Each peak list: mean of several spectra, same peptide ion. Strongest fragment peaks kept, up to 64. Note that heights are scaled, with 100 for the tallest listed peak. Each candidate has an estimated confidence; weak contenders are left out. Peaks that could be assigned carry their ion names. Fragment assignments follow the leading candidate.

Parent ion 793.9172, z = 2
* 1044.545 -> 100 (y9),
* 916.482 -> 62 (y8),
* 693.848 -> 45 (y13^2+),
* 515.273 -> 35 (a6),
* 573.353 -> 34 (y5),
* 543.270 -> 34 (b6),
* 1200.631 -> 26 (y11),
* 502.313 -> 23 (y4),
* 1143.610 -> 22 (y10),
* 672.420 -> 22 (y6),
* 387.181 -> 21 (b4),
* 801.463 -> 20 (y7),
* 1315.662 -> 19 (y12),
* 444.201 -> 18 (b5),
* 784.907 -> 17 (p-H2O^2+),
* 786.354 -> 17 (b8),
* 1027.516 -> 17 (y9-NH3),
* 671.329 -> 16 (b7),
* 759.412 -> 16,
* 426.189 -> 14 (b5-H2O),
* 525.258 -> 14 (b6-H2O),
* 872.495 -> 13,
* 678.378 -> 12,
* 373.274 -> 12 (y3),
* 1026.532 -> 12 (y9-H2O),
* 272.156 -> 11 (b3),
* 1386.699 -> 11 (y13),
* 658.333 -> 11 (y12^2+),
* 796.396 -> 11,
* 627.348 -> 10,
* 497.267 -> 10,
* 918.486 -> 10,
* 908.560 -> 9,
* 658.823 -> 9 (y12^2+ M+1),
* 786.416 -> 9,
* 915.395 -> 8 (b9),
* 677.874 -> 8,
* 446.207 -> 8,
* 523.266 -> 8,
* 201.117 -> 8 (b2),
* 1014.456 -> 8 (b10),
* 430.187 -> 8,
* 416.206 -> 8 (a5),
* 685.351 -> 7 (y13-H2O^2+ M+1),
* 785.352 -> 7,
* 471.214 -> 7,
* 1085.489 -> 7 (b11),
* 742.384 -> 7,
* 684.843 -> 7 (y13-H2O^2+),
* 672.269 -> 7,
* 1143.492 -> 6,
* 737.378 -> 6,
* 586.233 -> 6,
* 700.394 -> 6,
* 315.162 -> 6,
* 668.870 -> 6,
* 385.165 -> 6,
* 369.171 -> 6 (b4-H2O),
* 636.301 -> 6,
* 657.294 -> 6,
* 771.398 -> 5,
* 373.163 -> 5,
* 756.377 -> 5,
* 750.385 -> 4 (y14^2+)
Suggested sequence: SLADGVQDEVAEIIK, confident, 99%
Modified residues: none
Calculated monoisotopic mass: 1585.8199 Da
Intensity explained: 76%

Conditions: Derived from Zea mays. Which fragmentation method? CID.